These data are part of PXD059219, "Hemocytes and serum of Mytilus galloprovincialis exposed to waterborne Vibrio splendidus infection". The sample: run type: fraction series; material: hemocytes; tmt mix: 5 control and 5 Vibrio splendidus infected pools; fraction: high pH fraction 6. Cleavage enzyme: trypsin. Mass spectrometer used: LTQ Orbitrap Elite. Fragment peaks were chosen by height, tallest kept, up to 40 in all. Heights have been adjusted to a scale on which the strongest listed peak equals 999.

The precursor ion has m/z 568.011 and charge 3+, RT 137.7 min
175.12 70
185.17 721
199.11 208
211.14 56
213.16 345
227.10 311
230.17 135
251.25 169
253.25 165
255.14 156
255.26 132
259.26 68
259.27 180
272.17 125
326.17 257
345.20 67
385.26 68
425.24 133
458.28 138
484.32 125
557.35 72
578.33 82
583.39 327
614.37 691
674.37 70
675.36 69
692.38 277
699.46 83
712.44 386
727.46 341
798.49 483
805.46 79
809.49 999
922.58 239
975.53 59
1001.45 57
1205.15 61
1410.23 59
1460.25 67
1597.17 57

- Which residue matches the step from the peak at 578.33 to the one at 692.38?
  Delta = 114.05; match: asparagine (N) (residue mass 114.04).

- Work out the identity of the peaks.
  230.17 tag ion, 345.20 b1, 458.28 b2, 557.35 b3, 578.33 y3, 614.37 b4, 674.37 y4-H2O, 675.36 y4-NH3, 692.38 y4, 699.46 a5, 727.46 b5, 798.49 b6, 805.46 y5

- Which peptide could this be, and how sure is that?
  [TMT6plex]-DIVGIAVINSK[TMT6plex]D 0.99

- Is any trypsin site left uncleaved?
  No cut occurred after K11, so the count is 1.

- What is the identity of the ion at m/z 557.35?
  You are looking at b3 at m/z 557.35, which corresponds to the first 3 residues (DIV), charge 1+.

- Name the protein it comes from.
  Transglutaminase 1 (MGAL_10B021275, A0A8B6FEN0), residues 776 to 787 (not unique: other genes encoding it, 1).